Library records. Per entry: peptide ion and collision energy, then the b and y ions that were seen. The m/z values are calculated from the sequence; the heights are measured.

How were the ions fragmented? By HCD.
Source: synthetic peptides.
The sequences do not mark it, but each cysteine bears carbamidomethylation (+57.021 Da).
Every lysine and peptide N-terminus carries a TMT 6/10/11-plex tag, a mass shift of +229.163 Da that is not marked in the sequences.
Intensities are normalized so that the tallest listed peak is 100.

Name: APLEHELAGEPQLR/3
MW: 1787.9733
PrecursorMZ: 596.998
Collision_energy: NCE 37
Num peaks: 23
175.119 12 y1
288.203 2 y2
301.207 24 b1
389.226 69 b5++
398.260 5 b2
416.262 1 y3
453.748 48 b6++
510.290 7 b7++
511.344 21 b3
513.314 39 y4
545.808 3 b8++
574.319 2 b9++
575.304 2 y10++
638.840 2 b10++
640.387 100 b4
642.357 3 y5
699.378 25 y6
770.416 40 y7
777.446 4 b5
883.500 35 y8
906.488 1 b6
1012.542 18 y9
1149.601 2 y10

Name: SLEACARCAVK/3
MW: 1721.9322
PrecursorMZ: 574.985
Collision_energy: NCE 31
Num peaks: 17
317.202 13 b1
376.276 48 y1
430.286 8 b2
475.344 36 y2
509.271 26 b7++
546.381 31 y3
559.329 54 b3
582.813 100 y8++
589.286 15 b8++
624.805 8 b9++
630.366 26 b4
647.334 23 y9++
674.339 21 b10++
703.876 26 y10++
706.412 62 y4
790.397 37 b5
861.434 15 b6

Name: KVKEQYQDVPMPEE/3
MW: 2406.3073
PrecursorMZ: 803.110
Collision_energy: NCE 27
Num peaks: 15
148.060 2 y1
277.103 4 y2
374.156 97 y3
505.196 3 y4
586.902 2 b4++
602.249 17 y5
650.931 3 b5++
701.317 1 y6
732.463 2 b6++
796.492 7 b7++
854.006 95 b8++
903.540 100 b9++
952.066 19 b10++
1017.587 76 b11++
1130.634 2 b13++